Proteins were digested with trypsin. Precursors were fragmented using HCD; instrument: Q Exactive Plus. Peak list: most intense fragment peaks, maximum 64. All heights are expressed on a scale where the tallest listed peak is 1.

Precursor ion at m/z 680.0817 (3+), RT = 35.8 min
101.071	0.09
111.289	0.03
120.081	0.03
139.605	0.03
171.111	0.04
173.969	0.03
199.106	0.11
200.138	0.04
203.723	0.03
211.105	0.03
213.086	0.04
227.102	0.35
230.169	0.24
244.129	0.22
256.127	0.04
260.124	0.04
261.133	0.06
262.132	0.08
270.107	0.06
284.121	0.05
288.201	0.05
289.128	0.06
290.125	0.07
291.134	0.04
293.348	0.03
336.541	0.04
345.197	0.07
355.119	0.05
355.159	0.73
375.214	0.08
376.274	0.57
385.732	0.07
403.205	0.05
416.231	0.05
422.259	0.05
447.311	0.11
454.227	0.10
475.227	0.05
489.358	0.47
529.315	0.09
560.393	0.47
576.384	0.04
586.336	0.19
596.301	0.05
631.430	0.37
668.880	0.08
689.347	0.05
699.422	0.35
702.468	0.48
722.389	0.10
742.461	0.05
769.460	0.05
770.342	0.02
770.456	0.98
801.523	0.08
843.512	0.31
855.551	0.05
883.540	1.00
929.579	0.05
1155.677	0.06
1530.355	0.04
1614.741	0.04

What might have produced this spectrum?
[TMT6plex]-DALGLALPEQVAAALK[TMT6plex] - 99%

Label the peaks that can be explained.
101.071 immonium Q, 171.111 internal LG, 199.106 internal PE-CO, 227.102 internal PE, 230.169 whole tag, 345.197 b1, 355.159 internal PEQ, 376.274 y1, 416.231 b2, 454.227 internal PEQV, 489.358 y2, 529.315 b3, 560.393 y3, 586.336 b4, 596.301 internal PEQVAA, 631.430 y4, 699.422 b5, 702.468 y5, 742.461 a6, 770.456 b6, 855.551 a7, 883.540 b7, 1155.677 y9

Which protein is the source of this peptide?
Transcription factor JunD (JUND, P27921), residues 40 to 55.